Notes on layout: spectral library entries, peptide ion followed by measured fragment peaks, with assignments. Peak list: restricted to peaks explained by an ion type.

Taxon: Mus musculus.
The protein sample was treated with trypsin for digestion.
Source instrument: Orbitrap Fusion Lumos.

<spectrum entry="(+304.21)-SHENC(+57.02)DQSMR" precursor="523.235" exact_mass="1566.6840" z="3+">
<productMz>501.310 392.246 529.305 110.071 521.250 910.349 796.307 1039.391 658.348 175.119 636.277 772.391 393.191 511.295 893.323 1176.450 504.224 1022.370 1047.448 305.214 630.353 364.251 158.092 306.159 1021.381 1030.424 503.239 744.396 289.133 1159.426 226.082 267.110 779.284 244.092 376.165 932.422 275.080 404.124 904.426</productMz>
<height>100 76 76 57 55 55 38 34 33 32 28 24 18 17 16 15 15 15 13 12 11 10 9 8 7 6 6 5 5 5 5 5 4 4 4 3 3 3 3</height>
<ann>"a2" "b1" "b2" "imm(H)" "y4" "y7" "y6" "y8" "b3" "y1" "y5" "b4" "y3" "b2-H2O" "y7-NH3" "y9" "y4-NH3" "y8-NH3" "b6" "cleaved tag" "a3" "a1" "y1-NH3" "y2" "y8-H2O" "b6-NH3" "y4-H2O" "a4" "y2-NH3" "y9-NH3" "EN-H2O internal" "HE internal" "y6-NH3" "EN internal" "y3-NH3" "b5" "NC(+57.02) internal" "ENC(+57.02) internal" "a5"</ann>
</spectrum>
Confidence: secure

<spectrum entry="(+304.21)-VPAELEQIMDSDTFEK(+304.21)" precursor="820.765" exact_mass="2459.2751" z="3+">
<productMz>701.414 404.282 451.319 305.214 814.498 580.361 943.538 120.080 727.430 1071.598 376.287 240.097 572.371 243.133 828.476 298.139 215.139 562.351 1030.534 258.108 1145.563</productMz>
<height>100 79 72 34 30 27 25 22 18 17 15 12 11 10 9 8 7 7 7 6 6</height>
<ann>"b4" "b1" "y1" "cleaved tag" "b5" "y2" "b6" "imm(F)" "y3" "b7" "a1" "EQ-H2O internal" "b3" "EL internal" "y4" "PAE internal" "EL-CO internal" "y2-H2O" "y6" "EQ internal" "y7"</ann>
</spectrum>
Confidence: secure